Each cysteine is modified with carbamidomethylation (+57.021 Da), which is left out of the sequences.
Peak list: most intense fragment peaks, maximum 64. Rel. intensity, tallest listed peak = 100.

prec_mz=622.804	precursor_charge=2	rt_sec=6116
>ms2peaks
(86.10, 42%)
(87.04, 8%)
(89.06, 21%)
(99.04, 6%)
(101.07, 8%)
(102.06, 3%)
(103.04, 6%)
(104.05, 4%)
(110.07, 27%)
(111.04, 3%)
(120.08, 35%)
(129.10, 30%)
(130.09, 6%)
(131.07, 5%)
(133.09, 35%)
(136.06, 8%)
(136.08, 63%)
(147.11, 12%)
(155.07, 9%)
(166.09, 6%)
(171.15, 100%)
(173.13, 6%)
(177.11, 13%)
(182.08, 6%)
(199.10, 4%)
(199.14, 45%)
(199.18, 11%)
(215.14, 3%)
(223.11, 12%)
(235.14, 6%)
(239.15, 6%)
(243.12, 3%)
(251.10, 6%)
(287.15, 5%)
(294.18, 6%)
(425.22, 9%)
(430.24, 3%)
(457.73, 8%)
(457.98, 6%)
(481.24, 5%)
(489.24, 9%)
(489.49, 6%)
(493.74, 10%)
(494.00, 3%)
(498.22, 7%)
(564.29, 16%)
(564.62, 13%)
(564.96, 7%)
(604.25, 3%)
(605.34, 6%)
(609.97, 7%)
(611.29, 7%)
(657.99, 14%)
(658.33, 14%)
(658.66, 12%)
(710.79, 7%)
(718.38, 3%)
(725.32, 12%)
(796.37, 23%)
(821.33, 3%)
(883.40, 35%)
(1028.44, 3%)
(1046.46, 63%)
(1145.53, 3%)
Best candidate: VVYSANGEMFK, 0.99
PTMs: none
Monoisotopic mass: 1243.5907 Da
Explained intensity: 54%
Backbone bonds with an ion: 9 of 10
Organism: Homo sapiens
Measured neutral mass: 1243.593 Da
Order not shown by the fragments: G7-E8
Labelled peaks: 147.11: y1, 294.18: y2, 425.22: y3, 611.29: y5, 725.32: y6, 796.37: y7, 883.40: y8, 1046.46: y9, 1145.53: y10, 199.14: b2, 129.10: y1-18, 130.09: y1-17, 171.15: a2, 223.11: YS-28 internal, 251.10: YS internal, 102.06: imm E, 104.05: imm M, 120.08: imm F, 136.08: imm Y

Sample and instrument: The analysed material came from Homo sapiens. Recorded for this sample: material: glioblastoma cell line cells. The spectra were recorded with HCD fragmentation.